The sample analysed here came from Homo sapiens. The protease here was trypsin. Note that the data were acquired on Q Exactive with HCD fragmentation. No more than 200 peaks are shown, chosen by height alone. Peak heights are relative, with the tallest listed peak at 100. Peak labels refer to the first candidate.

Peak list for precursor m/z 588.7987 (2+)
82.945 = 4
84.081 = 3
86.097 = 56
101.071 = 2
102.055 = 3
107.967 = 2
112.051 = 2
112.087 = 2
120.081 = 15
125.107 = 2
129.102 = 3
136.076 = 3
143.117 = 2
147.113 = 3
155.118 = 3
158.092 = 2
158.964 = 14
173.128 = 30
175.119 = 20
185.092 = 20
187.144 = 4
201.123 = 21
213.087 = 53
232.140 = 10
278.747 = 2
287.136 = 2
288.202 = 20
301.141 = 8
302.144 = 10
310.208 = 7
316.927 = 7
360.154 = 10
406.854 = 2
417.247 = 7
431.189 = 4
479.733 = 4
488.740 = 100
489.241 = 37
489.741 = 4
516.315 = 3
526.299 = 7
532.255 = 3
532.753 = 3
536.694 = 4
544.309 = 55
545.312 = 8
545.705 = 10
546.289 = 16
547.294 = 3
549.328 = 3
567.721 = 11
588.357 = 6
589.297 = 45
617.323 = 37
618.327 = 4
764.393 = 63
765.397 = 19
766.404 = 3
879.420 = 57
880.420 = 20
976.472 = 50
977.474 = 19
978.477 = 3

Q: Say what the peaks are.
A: y1 at 175.119; y2 at 288.202; y3 at 417.247; y4 at 546.289; y5 at 617.323; y6 at 764.393; y7 at 879.420; y8 at 976.472; y8²⁺ at 488.740; y9²⁺ at 532.255; b2 at 201.123; y1-NH3 at 158.092; y8-H2O²⁺ at 479.733; a2 at 173.128; internal SP at 185.092; internal PD at 213.087; internal PDF at 360.154; internal PDFA at 431.189; immonium L/I at 86.097; immonium E at 102.055; immonium R-NH3 at 112.087; immonium F at 120.081; y8²⁺ isotope at 489.241; y8²⁺ 2nd isotope at 489.741; y9²⁺ isotope at 532.753; y4 isotope at 547.294; y5 isotope at 618.327; y6 isotope at 765.397; y6 2nd isotope at 766.404; y7 isotope at 880.420; y8 isotope at 977.474; y8 2nd isotope at 978.477

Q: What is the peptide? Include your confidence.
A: LSPDFAEELR, probability 99%

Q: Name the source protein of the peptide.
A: Isoform 1 of Protein scribble homolog (SCRIB, Q14160-1), residues 1565 to 1574; the same sequence is also encoded elsewhere (other genes: 1).

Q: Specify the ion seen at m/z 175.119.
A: Peak at m/z 175.119, assigned y1: the last residue (R), charge 1+.

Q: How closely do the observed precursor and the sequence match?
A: The theoretical m/z is 588.7984, which gives an error of +0.5 ppm.